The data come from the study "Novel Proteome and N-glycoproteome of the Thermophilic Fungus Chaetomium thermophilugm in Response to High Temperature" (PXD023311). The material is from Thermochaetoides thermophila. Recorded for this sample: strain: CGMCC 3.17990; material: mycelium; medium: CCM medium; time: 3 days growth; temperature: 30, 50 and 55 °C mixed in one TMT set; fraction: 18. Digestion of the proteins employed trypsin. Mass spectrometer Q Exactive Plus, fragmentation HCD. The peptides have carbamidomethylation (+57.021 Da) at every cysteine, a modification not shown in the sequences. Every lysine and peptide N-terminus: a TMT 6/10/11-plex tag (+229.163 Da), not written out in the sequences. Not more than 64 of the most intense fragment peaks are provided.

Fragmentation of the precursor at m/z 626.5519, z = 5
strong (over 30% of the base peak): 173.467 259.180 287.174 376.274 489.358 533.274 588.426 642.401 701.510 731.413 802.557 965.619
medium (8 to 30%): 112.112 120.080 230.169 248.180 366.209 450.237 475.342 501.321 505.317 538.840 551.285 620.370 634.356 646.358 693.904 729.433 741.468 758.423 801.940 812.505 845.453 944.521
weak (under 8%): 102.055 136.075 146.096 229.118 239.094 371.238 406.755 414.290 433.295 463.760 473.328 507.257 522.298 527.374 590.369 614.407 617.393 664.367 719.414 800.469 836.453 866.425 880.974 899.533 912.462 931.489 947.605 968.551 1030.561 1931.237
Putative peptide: TGLIDASGVASLLGTTEVAIVEAPEEK
Estimated probability: 90%
Could also be: -
Error: -1.2 ppm | Share of listed intensity explained: 17% | Backbone bonds with an ion: 11 of 26 | Protein match: Mitochondrial heat shock protein 60-like protein (CTHT_0006080, G0RYB3) | Residues: 533-559
Fragment matches:
102.055,imm. E
230.169,intact tag
366.209,y4^2+
376.274,y1
473.328,a3
501.321,b3
505.317,y2
614.407,b4
634.356,y3
729.433,b5
731.413,y4
800.469,b6
931.489,y6
944.521,b8
1030.561,y7